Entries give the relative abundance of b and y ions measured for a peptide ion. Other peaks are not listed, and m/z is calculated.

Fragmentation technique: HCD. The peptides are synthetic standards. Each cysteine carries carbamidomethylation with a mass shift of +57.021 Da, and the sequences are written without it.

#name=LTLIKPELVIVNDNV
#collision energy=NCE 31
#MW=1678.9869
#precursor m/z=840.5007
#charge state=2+
118.086;3 = y1
215.139;20 = b2
232.129;28 = y2
328.223;30 = b3
347.156;10 = y3
441.307;26 = b4
454.794;5 = b8²⁺
461.199;15 = y4
504.329;14 = b9²⁺
560.267;18 = y5
560.871;5 = b10²⁺
569.402;10 = b5
673.352;7 = y6
724.940;5 = b13²⁺
795.497;10 = b7
908.582;39 = b8
1007.650;100 = b9
1120.734;53 = b10
1219.802;14 = b11
1239.694;6 = y11
1333.845;3 = b12
1448.872;5 = b13

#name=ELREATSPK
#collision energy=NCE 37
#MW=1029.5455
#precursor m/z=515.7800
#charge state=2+
147.113;35 = y1
244.166;90 = y2
331.198;7 = y3
399.235;6 = b3
451.259;40 = y8²⁺
700.362;13 = b6
787.394;100 = b7

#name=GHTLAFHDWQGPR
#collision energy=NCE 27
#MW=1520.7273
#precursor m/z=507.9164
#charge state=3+
175.119;3 = y1
195.088;63 = b2
272.172;2 = y2
296.135;10 = b3
329.193;13 = y3
382.696;9 = b7²⁺
440.209;18 = b8²⁺
448.212;29 = y7²⁺
457.252;13 = y4
480.257;11 = b5
521.746;15 = y8²⁺
533.249;3 = b9²⁺
557.265;22 = y9²⁺
613.807;29 = y10²⁺
627.325;9 = b6
643.331;29 = y5
664.331;100 = y11²⁺
758.358;45 = y6
895.417;15 = y7
1042.485;3 = y8
1113.522;7 = y9

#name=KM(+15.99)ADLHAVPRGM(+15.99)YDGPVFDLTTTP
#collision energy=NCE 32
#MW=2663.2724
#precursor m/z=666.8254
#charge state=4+
116.071;100 = y1
217.118;39 = y2
238.120;2 = b6³⁺
276.138;3 = b2
356.676;23 = b6²⁺
392.195;25 = b7²⁺
441.729;21 = b8²⁺
462.202;16 = b4
539.922;6 = b14³⁺
558.929;51 = b15³⁺
575.286;9 = b5
591.280;30 = b16³⁺
624.303;54 = b17³⁺
670.334;4 = b12²⁺
673.326;6 = b18³⁺
711.668;62 = b19³⁺
712.345;75 = b6
751.866;4 = b13²⁺
783.382;8 = b7
809.379;17 = b14²⁺
837.890;78 = b15²⁺
882.450;8 = b8
935.951;44 = b17²⁺
1009.485;7 = b18²⁺
1066.998;28 = b19²⁺

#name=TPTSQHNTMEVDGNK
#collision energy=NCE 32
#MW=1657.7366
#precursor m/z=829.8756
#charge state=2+
147.113;26 = y1
199.108;25 = b2
261.156;20 = y2
300.155;12 = b3
318.177;100 = y3
433.204;62 = y4
515.246;25 = b5
532.273;25 = y5
564.243;24 = b10²⁺
572.756;14 = y10²⁺
652.305;14 = b6
661.315;21 = y6
671.291;12 = b12²⁺
680.302;31 = y12²⁺
730.825;46 = y13²⁺
766.348;14 = b7
779.352;76 = y14²⁺
893.403;24 = y8
998.436;16 = b9
1007.446;43 = y9
1127.479;40 = b10
1144.505;60 = y10
1226.547;33 = b11
1341.574;25 = b12
1359.596;20 = y12

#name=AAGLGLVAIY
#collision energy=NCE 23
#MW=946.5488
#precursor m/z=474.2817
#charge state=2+
143.081;6 = b2
182.081;100 = y1
295.165;21 = y2
313.187;4 = b4
366.202;3 = y3
465.271;8 = y4
483.293;12 = b6
582.361;17 = b7
635.376;9 = y6
653.398;67 = b8
748.460;7 = y7
766.482;23 = b9

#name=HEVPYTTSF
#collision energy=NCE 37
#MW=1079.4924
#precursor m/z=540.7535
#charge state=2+
166.086;100 = y1
232.119;2 = b4²⁺
253.118;34 = y2
267.109;45 = b2
364.174;2 = b6²⁺
366.177;72 = b3
463.230;14 = b4
626.293;23 = b5
727.341;2 = b6

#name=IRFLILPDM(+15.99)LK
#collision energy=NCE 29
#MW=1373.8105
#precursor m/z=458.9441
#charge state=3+
147.113;1 = y1
260.197;1 = y2
265.676;1 = b4²⁺
270.192;1 = b2
310.160;29 = y5²⁺
322.218;2 = b5²⁺
366.702;2 = y6²⁺
378.760;1 = b6²⁺
407.232;5 = y3
417.261;3 = b3
522.259;8 = y4
530.345;37 = b4
619.312;87 = y5
643.429;100 = b5
732.396;7 = y6
756.513;12 = b6
845.480;1 = y7